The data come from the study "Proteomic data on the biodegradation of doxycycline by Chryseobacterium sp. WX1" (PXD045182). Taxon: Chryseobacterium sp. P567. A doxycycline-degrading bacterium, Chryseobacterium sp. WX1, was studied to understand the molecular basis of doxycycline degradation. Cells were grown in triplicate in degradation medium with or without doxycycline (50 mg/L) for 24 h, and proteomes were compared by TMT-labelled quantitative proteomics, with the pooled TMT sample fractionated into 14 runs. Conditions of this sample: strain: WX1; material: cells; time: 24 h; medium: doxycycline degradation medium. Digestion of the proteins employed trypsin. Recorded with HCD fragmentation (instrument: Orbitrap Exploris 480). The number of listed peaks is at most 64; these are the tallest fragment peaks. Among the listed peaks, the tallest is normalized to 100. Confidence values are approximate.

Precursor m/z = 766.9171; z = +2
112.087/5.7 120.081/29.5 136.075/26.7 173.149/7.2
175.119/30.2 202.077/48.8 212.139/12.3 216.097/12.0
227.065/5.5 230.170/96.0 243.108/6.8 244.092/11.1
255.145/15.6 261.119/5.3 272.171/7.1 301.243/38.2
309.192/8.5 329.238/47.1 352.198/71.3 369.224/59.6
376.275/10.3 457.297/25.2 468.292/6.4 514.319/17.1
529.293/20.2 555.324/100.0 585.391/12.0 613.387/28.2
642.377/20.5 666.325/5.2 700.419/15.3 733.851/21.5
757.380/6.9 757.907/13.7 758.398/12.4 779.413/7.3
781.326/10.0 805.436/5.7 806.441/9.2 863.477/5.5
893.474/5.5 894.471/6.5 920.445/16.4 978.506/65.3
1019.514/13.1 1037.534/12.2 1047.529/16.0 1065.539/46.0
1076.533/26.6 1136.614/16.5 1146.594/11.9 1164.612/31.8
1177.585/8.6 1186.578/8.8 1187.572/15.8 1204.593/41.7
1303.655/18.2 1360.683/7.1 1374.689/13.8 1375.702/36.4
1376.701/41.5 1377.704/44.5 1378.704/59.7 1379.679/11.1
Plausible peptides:
#1 (tmt)-VQGVSYDSVPPR | very high
PTMs: a TMT 6/10/11-plex tag on the N-terminus
Calculated monoisotopic mass: 1531.8197 Da
Matched intensity: 64%
Order not shown by the fragments: none
Peaks accounted for:
mz,ion
175.119,y1
272.171,y2
369.224,y3
468.292,y4
555.324,y5
920.445,y8
1019.514,y9
1076.533,y10
1204.593,y11
329.238,b1
457.297,b2
514.319,b3
613.387,b4
700.419,b5
863.477,b6
978.506,b7
1065.539,b8
1164.612,b9
255.145,y2-NH3
352.198,y3-NH3
1186.578,y11-H2O
1187.572,y11-NH3
1047.529,b8-H2O
1146.594,b9-H2O
301.243,a1
585.391,a4
1136.614,a9
757.907,p-H2O++
758.398,p-NH3++
112.087,imm. R-NH3
136.075,imm. Y
230.170,tag ion